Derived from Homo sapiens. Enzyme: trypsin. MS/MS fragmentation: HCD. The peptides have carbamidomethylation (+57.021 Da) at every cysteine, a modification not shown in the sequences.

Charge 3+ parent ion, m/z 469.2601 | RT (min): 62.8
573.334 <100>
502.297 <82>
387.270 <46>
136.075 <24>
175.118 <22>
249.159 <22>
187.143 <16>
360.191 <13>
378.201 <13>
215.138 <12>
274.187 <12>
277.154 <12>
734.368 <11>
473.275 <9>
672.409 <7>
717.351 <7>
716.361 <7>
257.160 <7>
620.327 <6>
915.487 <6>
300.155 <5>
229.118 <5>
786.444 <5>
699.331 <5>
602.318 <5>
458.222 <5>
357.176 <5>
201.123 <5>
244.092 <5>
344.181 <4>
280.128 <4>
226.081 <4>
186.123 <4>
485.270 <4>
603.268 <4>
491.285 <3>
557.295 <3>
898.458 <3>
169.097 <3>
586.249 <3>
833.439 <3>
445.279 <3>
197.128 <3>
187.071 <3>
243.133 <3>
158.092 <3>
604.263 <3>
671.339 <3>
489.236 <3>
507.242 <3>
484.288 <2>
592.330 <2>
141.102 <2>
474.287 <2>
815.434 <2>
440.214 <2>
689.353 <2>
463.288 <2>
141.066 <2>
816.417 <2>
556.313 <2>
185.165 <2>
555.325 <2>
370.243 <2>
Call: YLTLENVADLVR (near certain, 99%)
Mods: none | Elemental formula: C63H104N16O20 | Error: -2.0 ppm | Intensity explained: 88% | From protein: Tripeptidyl-peptidase 1 (TPP1, O14773)
Fragment assignments: [(175.12, "y1+"), (274.19, "y2+"), (387.27, "y3+"), (502.30, "y4+"), (573.33, "y5+"), (786.44, "y7+"), (915.49, "y8+"), (277.15, "b2+"), (378.20, "b3+"), (491.29, "b4+"), (620.33, "b5+"), (734.37, "b6+"), (833.44, "b7+"), (158.09, "y1-NH3+"), (257.16, "y2-NH3+"), (370.24, "y3-NH3+"), (484.29, "y4-H2O+"), (485.27, "y4-NH3+"), (555.33, "y5-H2O+"), (556.31, "y5-NH3+"), (898.46, "y8-NH3+"), (360.19, "b3-H2O+"), (473.28, "b4-H2O+"), (602.32, "b5-H2O+"), (716.36, "b6-H2O+"), (815.43, "b7-H2O+"), (816.42, "b7-NH3+"), (249.16, "a2+"), (463.29, "a4+"), (592.33, "a5+"), (187.07, "internal AD"), (187.14, "internal LT-CO"), (197.13, "internal LT-H2O"), (201.12, "internal DL-CO"), (215.14, "internal LT"), (226.08, "internal EN-H2O"), (229.12, "internal DL"), (243.13, "internal LE"), (244.09, "internal EN"), (300.16, "internal ADL"), (344.18, "internal TLE"), (357.18, "internal LEN"), (458.22, "internal TLEN"), (136.08, "imm. Y")]